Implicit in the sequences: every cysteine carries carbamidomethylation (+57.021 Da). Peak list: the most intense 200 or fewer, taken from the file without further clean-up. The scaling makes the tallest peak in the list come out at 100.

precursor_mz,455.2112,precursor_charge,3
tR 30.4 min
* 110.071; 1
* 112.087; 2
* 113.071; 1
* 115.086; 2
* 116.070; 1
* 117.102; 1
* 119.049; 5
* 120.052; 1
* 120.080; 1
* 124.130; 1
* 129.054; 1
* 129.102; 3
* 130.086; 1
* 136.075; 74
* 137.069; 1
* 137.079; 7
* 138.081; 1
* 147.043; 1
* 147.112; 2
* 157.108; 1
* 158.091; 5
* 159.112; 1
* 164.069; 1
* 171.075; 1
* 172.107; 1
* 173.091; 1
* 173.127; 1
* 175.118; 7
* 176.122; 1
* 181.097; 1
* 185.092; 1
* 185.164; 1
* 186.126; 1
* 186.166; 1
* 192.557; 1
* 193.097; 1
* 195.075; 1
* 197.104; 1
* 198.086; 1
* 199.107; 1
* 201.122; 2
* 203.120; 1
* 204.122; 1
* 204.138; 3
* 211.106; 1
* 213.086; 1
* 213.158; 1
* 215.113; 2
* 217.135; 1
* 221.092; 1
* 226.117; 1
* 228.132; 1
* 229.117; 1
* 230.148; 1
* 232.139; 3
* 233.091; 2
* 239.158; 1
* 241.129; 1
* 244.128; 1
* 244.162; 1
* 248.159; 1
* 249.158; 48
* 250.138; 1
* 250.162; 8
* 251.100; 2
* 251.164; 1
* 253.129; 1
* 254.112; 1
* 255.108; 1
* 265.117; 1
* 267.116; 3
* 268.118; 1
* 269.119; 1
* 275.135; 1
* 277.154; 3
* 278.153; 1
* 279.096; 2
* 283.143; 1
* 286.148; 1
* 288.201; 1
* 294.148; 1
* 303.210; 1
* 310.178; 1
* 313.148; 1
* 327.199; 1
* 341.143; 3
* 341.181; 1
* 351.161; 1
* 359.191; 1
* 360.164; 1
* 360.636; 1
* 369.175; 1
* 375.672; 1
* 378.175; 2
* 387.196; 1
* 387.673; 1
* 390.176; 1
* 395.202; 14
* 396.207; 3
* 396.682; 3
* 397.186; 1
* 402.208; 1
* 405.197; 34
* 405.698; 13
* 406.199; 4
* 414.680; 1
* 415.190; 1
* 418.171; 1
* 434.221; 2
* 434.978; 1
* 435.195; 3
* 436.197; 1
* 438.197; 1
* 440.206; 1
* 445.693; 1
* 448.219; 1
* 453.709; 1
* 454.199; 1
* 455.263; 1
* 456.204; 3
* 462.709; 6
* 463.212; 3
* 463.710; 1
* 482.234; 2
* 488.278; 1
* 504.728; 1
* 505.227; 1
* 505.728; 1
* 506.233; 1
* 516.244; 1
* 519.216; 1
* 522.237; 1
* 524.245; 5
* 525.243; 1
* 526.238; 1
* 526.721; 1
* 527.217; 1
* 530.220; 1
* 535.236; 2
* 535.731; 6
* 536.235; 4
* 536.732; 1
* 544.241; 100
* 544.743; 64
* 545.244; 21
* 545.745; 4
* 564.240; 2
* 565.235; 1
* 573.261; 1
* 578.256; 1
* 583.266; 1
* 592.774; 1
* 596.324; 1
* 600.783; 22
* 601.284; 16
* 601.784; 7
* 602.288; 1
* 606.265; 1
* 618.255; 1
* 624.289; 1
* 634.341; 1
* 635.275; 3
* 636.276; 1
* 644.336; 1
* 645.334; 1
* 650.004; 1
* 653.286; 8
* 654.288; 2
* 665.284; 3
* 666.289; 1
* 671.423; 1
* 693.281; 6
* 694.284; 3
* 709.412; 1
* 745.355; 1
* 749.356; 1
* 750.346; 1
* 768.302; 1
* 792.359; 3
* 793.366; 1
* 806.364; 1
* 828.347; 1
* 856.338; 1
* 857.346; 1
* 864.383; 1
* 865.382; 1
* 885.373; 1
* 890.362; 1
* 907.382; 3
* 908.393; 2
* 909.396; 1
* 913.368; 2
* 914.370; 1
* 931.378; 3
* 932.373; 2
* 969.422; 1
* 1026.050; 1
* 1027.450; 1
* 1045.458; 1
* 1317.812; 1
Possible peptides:
#1 YIYN(+0.98)REEYGR (high)
Formula: C61H86N16O20
Monoisotopic mass: 1362.6204 Da
Error: -6.3 ppm
Bonds covered: 9 of 9
Source protein: HLA class II histocompatibility antigen, DQ beta 2 chain (HLA-DQB2, P05538)
Protein positions: 62-71
Annotation: 112.087 (immonium R-NH3), 136.075 (immonium Y), 137.079 (immonium Y isotope), 138.081 (immonium Y 2nd isotope), 157.108 (y1-H2O+), 158.091 (y1-NH3+), 175.118 (y1+), 176.122 (y1+ isotope), 193.097 (int. YG-CO), 215.113 (y2-NH3+), 221.092 (int. YG), 232.139 (y2+), 249.158 (a2+), 250.162 (a2+ isotope), 251.100 (int. YN(+0.98)-CO), 251.164 (a2+ 2nd isotope), 254.112 (y4-NH3++), 277.154 (b2+), 279.096 (int. YN(+0.98)), 286.148 (int. RE), 378.175 (y3-NH3+), 395.202 (y3+), 396.207 (y3+ isotope), 396.682 (y6-NH3++), 397.186 (y6-NH3++ isotope), 405.197 (y6++), 405.698 (y6++ isotope), 406.199 (y6++ 2nd isotope), 415.190 (int. REE), 435.195 (int. YN(+0.98)R), 436.197 (int. YN(+0.98)R isotope), 462.709 (y7++), 463.212 (y7++ isotope), 463.710 (y7++ 2nd isotope), 506.233 (y4-H2O+), 524.245 (y4+), 530.220 (int. N(+0.98)REE), 535.236 (y8-H2O++), 535.731 (y8-NH3++), 536.235 (y8-NH3++ isotope), 536.732 (y8-NH3++ 2nd isotope), 544.241 (y8++), 544.743 (y8++ isotope), 545.244 (y8++ 2nd isotope), 545.745 (y8++ 3rd isotope), 564.240 (int. YN(+0.98)RE), 578.256 (int. REEY), 600.783 (y9++), 601.284 (y9++ isotope), 601.784 (y9++ 2nd isotope), 602.288 (y9++ 3rd isotope), 635.275 (y5-H2O+), 636.276 (y5-H2O+ isotope), 653.286 (y5+), 654.288 (y5+ isotope), 792.359 (y6-NH3+), 793.366 (y6-NH3+ isotope), 907.382 (y7-NH3+), 908.393 (y7-NH3+ isotope), 909.396 (y7-NH3+ 2nd isotope), 969.422 (b7+)

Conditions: Sample origin: Homo sapiens. Protease for the digest: trypsin. These are HCD spectra.